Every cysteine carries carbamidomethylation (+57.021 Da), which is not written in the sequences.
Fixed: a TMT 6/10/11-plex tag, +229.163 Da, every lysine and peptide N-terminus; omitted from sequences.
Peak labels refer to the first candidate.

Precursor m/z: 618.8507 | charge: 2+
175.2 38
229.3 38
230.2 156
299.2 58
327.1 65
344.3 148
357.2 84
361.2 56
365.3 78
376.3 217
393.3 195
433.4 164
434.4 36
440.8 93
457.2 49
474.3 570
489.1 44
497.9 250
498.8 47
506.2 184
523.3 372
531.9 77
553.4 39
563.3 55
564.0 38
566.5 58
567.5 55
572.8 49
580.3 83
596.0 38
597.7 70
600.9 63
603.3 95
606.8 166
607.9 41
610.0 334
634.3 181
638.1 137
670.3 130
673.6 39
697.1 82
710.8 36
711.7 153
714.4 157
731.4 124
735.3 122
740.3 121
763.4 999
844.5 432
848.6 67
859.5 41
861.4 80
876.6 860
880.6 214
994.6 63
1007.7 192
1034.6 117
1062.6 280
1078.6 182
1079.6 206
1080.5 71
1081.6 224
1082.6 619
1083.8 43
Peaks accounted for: y1 = 175.2 | y2-NH3 = 344.3 | y5-H2O++ = 357.2 | y2 = 361.2 | a1 = 365.3 | b1 = 393.3 | y3-NH3 = 457.2 | y3 = 474.3 | b2 = 506.2 | y4 = 603.3 | p-H2O++ = 610.0 | b3 = 634.3 | y5-NH3 = 714.4 | y5 = 731.4 | b4 = 763.4 | y6 = 844.5 | a5 = 848.6 | b5-NH3 = 859.5 | b5 = 876.6 | a6 = 1034.6 | b6 = 1062.6
Best candidate: YLQELWR, 0.99
Modifications: only the fixed ones
Formula: C56[13C]4H90N13[15N]O14
Calculated monoisotopic mass: 1235.6865 Da
Error: +0.2 ppm
Matched intensity: 50%
Observed mass: 1235.687 Da

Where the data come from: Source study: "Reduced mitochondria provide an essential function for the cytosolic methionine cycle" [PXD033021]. The biological material was derived from Paratrimastix pyriformis. Differential centrifugation fractions (9 pellets plus cytosol); SP3 trypsin digestion; TMT10plex labelling; pooled and high-pH reversed-phase fractionated into 8 fractions; nanoLC on 50 cm EASY-Spray column, Orbitrap Fusion SPS-MS3. Proteins were cut into peptides with trypsin. Instrument: Orbitrap Fusion, CID. MS2 resolution: low (0.5 m/z tolerance).